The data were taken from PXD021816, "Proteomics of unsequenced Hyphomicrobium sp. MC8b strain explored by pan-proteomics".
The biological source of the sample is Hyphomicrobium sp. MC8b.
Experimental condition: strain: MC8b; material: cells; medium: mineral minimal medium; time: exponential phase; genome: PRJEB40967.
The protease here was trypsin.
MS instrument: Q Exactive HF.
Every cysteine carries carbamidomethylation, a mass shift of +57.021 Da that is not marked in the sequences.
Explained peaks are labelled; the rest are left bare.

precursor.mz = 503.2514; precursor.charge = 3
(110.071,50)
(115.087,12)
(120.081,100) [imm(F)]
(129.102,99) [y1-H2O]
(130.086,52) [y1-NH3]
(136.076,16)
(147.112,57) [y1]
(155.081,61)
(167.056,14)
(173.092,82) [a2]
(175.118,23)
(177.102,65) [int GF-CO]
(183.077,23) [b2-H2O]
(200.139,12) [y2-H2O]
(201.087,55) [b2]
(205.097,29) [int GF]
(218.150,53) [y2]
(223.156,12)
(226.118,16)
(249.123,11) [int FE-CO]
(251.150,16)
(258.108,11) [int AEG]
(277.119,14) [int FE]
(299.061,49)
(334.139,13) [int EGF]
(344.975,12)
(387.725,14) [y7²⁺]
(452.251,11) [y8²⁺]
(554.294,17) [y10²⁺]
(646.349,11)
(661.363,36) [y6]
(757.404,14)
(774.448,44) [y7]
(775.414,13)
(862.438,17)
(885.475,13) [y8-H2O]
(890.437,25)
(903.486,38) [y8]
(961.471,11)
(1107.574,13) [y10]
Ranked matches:
#1 EAAEGFELARSEAK, probability 99%
Calculated monoisotopic mass: 1506.7314 Da
Mass error: +0.6 ppm
Matched intensity: 70%
Neutral mass: 1506.732 Da